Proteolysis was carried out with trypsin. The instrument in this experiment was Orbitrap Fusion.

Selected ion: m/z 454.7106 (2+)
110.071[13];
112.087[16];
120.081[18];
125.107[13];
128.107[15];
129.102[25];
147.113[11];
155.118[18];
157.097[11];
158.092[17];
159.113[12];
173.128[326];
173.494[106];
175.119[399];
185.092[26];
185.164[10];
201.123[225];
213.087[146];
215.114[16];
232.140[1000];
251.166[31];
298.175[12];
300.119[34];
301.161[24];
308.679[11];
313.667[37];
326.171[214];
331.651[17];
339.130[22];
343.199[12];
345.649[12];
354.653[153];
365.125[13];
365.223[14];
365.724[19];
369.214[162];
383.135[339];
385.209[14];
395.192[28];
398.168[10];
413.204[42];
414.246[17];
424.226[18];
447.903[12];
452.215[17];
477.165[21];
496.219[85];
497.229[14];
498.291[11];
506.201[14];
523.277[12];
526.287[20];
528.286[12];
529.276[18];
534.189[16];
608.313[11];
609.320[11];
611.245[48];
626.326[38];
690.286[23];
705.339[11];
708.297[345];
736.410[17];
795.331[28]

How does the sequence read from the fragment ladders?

The precursor appears at m/z 454.7106 with charge 2+; its neutral mass is 907.407 Da.

y series, reading in from the C-terminus, initial value water plus a proton (19.018):
y1 175.119: +156.101 = R
y2 232.140: +57.021 = G
y3 383.135: +150.995 = C(+47.98)
y4 496.219: +113.084 = L/I
y5 611.245: +115.026 = D
y6 708.297: +97.052 = P
y7 795.331: +87.034 = S
Delta mass, final y ion to intact peptide (MH+): 113.08 = L/I

Stepping through the b ions from the N-terminus, beginning from a proton (1.007):
b2 201.123: +200.116 = possibly L/I + S, or T + V (order not shown)
b3 298.175: +97.052 = P
b4 413.204: +115.029 = D
b5 526.287: +113.083 = L/I
From the final b ion to the whole peptide (MH+ minus water): 364.12 = a stretch that the mass alone does not identify

Matched to ISPDLC(triox)GR, 907.407 Da calc. Telling L from I takes more than these masses.

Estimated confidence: very likely, 90%
Matched peaks: imm(R-NH3) 112.09 | int SP-CO 157.10 | y1-NH3+ 158.09 | a2+ 173.13 | y1+ 175.12 | int SP 185.09 | b2+ 201.12 | int PD 213.09 | y2-NH3+ 215.11 | y2+ 232.14 | b3+ 298.18 | int SPD 300.12 | int PDL 326.17 | y6-H2O++ 345.65 | y6++ 354.65 | y3-H2O+ 365.13 | y3+ 383.14 | a4+ 385.21 | b4-H2O+ 395.19 | y7++ 398.17 | b4+ 413.20 | int PDLC(triox) 477.17 | y4+ 496.22 | a5+ 498.29 | b5+ 526.29 | int PDLC(triox)G 534.19 | y5+ 611.25 | y6-H2O+ 690.29 | y6+ 708.30 | y7+ 795.33